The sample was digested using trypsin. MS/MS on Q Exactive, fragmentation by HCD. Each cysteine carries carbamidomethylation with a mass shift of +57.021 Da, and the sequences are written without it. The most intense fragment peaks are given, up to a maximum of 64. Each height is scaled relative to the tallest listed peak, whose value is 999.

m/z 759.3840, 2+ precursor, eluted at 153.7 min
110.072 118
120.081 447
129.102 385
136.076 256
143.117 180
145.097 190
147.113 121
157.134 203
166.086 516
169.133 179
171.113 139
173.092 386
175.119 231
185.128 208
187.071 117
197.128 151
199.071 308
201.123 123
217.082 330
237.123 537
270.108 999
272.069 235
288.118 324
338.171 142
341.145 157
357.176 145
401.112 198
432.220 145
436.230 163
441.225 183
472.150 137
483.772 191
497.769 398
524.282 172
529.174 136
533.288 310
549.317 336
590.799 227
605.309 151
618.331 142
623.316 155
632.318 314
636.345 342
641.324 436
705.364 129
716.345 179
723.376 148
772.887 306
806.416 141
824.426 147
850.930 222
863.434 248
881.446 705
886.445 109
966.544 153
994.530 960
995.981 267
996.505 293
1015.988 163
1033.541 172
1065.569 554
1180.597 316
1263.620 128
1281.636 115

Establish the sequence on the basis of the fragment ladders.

Converting the precursor at m/z 759.3840 (2+) to neutral mass gives 1516.753 Da.

In the y series, reading runs from the C-terminus and begins at water plus a proton (19.018):
y1 166.086: +147.068 = F
y2 237.123: +71.037 = A
y3 338.171: +101.048 = T
From the last y ion up to MH+: 1179.59 = an unread stretch

b ladder as read from the N-terminus, with a proton (1.007) as the base:
b2 185.128: +184.121 = a gap (could be A + L/I, in either order)
b4 436.230: +251.102 = a gap (could be H + N, in either order)
b5 549.317: +113.087 = L/I
b6 636.345: +87.028 = S
b7 723.376: +87.031 = S
b8 824.426: +101.050 = T
b9 881.446: +57.020 = G
b10 994.530: +113.084 = L/I
b11 1065.569: +71.039 = A
b12 1180.597: +115.028 = D
b13 1281.636: +101.039 = T
The whole peptide (MH+ - H2O) lies 218.11 above the last b ion, matching a gap (could be A + F, in either order)

That gives {184.121}{251.102}LSSTGLADTAF; these steps do not settle the rest. Each L may be isoleucine.

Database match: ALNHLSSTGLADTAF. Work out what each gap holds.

AL accounts for the 184.121 gap (calc. 184.121).
NH accounts for the 251.102 gap (calc. 251.102).
The whole peptide comes to 1516.752 Da, against 1516.753 measured.

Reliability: firm, 99%
Assignments: 110.072 imm H; 120.081 imm F; 143.117 internal-GL-CO; 145.097 internal-TA-CO; 157.134 a2; 166.086 y1; 171.113 internal-GL; 173.092 internal-TA; 185.128 b2; 187.071 internal-AD; 199.071 internal-DT-H2O; 201.123 internal-LS; 217.082 internal-DT; 237.123 y2; 270.108 internal-ADT-H2O; 288.118 internal-ADT; 338.171 y3; 357.176 internal-GLAD; 432.220 b9-H2O²⁺; 436.230 b4; 441.225 b9²⁺; 497.769 b10²⁺; 524.282 b11-H2O²⁺; 533.288 b11²⁺; 549.317 b5; 590.799 b12²⁺; 618.331 b6-H2O; 632.318 b13-H2O²⁺; 636.345 b6; 641.324 b13²⁺; 705.364 b7-H2O; 723.376 b7; 806.416 b8-H2O; 824.426 b8; 863.434 b9-H2O; 881.446 b9; 994.530 b10; 1065.569 b11; 1180.597 b12; 1263.620 b13-H2O; 1281.636 b13